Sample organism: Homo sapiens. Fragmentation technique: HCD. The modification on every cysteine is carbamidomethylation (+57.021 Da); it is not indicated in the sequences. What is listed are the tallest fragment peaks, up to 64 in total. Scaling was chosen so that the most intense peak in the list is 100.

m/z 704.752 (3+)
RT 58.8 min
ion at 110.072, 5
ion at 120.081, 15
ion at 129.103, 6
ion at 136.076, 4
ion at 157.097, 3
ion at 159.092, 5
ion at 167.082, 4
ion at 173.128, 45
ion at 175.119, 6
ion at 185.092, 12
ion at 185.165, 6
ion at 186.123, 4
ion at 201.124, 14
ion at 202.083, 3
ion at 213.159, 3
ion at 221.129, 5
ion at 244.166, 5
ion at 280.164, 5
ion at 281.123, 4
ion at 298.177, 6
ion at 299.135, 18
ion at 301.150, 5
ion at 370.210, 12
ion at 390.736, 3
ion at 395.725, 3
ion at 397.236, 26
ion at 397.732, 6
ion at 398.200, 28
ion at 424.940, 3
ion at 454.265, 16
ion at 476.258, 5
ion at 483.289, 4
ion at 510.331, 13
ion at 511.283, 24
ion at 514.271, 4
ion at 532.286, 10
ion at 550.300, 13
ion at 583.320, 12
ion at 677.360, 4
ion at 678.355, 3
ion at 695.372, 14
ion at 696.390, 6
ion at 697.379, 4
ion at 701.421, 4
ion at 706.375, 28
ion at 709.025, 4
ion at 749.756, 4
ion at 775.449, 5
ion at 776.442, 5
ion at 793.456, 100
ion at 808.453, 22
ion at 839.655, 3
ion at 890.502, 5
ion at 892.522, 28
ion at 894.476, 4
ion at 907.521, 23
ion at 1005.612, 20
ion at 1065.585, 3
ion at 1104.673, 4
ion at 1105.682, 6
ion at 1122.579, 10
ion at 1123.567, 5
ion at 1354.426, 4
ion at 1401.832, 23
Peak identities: 110.07 is imm(H), 129.10 is y1-H2O+, 157.10 is internal PS-CO, 167.08 is internal PS-H2O, 173.13 is a2+, 185.09 is internal PS, 185.17 is internal VL-CO, 201.12 is b2+, 202.08 is internal SN, 213.16 is internal VL, 244.17 is y2+, 280.16 is b3-H2O+, 281.12 is internal PSN-H2O, 298.18 is b3+, 299.14 is internal PSN, 301.15 is internal SNV, 397.24 is y7++, 398.20 is internal PSNV, 510.33 is internal PSLVL, 511.28 is internal PSNVL, 550.30 is internal PLHTT, 583.32 is y5+, 701.42 is y13++, 775.45 is y7-H2O+, 776.44 is y7-NH3+, 793.46 is y7+, 808.45 is b8+, 892.52 is y8+, 1005.61 is y9+, 1104.67 is y10+, 1401.83 is y13+
Proposed sequence: SLPSNVLPSLVLVPLHTTPK
Match confidence: very high, 99%
Other candidates: nothing close
Calculated monoisotopic mass: 2111.2354 Da
Share of listed intensity explained: 67%
Cleavages seen: 10 of 19
Source protein: Deoxyribonuclease-1-like 1 (DNASE1L1, P49184)
Location: 133-152
Organism: Homo sapiens
Order taken from the database: S1-L2, S4-L7, S9-L10, P14-L15, H16-T18, P19-K20